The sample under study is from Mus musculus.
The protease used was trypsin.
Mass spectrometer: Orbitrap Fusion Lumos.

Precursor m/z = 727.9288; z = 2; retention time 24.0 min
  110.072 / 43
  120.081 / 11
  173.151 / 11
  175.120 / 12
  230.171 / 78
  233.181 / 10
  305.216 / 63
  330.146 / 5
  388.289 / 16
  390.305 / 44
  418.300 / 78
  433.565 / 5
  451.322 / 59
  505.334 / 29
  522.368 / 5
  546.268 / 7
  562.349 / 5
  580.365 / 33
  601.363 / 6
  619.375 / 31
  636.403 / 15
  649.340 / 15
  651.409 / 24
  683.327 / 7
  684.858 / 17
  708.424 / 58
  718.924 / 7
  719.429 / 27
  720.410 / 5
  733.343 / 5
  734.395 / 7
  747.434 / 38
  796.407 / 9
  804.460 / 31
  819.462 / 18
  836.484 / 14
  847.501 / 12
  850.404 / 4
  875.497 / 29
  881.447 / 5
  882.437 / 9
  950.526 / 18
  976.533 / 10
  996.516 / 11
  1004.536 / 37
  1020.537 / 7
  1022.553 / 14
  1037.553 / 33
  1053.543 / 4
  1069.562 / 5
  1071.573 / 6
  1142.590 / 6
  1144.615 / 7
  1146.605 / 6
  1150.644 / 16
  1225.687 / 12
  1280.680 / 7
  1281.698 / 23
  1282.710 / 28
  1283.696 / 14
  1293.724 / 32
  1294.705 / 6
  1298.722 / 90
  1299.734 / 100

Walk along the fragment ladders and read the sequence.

A precursor at m/z 727.9288 with charge 2+ means a neutral mass of 1453.843 Da.

Reading from the C-terminal end, the y series starts at water plus a proton (19.018):
y1 451.322: +432.304 = K(+304.21)
y2 580.365: +129.043 = E
y ion 708.424: +128.059 = a gap consistent with Q, or A + G
y ion 836.484: +128.060 = Q
y ion 950.526: +114.042 = N
y ion 1037.553: +87.027 = S
From the final y ion to the whole peptide (MH+): 417.30 = L/I with the terminal +304.21

The b ions, taken from the N-terminus, build up from a proton (1.007):
b1 418.300: +417.293 = L/I with the terminal +304.21
b2 505.334: +87.034 = S
b3 619.375: +114.041 = N
b4 747.434: +128.059 = Q
b5 804.460: +57.026 = G
b6 875.497: +71.037 = A
b7 1004.536: +129.039 = E
Subtract the last b ion from the whole peptide (MH+, less water): 432.30 = K(+304.21)

The matched peptide reads (+304.21)-LSNQGAEK(+304.21) and has a calculated mass of 1453.839 Da. The masses do not tell L from I, so that choice is not read from the ladders.

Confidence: high
Ion assignments:
m/z 451.32: y1
m/z 580.37: y2
m/z 708.42: y4
m/z 836.48: y5
m/z 950.53: y6
m/z 1037.55: y7
m/z 418.30: b1
m/z 505.33: b2
m/z 619.38: b3
m/z 747.43: b4
m/z 804.46: b5
m/z 875.50: b6
m/z 1004.54: b7
m/z 562.35: y2-H2O
m/z 819.46: y5-NH3
m/z 1020.54: y7-NH3
m/z 601.36: b3-H2O
m/z 390.31: a1
m/z 847.50: a6
m/z 718.92: prec-H2O(2+)
m/z 305.22: tag ion